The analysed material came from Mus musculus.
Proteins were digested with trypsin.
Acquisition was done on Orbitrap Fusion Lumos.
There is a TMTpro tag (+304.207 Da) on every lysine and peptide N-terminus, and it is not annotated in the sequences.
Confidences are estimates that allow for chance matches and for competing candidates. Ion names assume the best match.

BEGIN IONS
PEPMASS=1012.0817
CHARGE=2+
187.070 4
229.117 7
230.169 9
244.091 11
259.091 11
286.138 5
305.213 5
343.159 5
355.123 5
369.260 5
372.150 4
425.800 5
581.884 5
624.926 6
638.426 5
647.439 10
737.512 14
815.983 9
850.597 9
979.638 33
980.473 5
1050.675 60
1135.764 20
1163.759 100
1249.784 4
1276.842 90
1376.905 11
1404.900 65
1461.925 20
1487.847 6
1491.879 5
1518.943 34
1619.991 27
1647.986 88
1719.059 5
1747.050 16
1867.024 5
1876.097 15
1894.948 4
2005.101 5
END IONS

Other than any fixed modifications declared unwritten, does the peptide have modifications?
None to report.

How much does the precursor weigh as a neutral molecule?
Taking the proton mass 1.00728 off the m/z and then multiplying by 2 gives 2022.149 Da.

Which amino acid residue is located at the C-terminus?
That is glutamate (E).

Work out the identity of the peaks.
737.512 → b(1)+ +K
850.597 → b(2)+ +L
979.638 → b(3)+ +E
1050.675 → b(4)+ +A
1163.759 → b(5)+ +L
1276.842 → b(6)+ +L
1404.900 → b(7)+ +Q
1461.925 → b(8)+ +G
1518.943 → b(9)+ +G
1647.986 → b(10)+ +E
1747.050 → b(11)+ +V
1876.097 → b(12)+ +E
259.091 → y(2)-H2O+
815.983 → b(10)-NH3++
1135.764 → a(5)+
1376.905 → a(7)+
1619.991 → a(10)+
1719.059 → a(11)+
187.070 → int. GE
229.117 → int. EV
244.091 → int. GGE
286.138 → int. GEV
343.159 → int. GGEV
372.150 → int. QGGE
305.213 → whole tag

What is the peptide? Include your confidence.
{"KLEALLQGGEVEE": 0.99}

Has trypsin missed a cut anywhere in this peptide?
The number of missed sites is 1: after K1.

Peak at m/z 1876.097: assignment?
m/z 1876.097 is identified as b(12)+, representing the first 12 residues (KLEALLQGGEVE), charge 1+.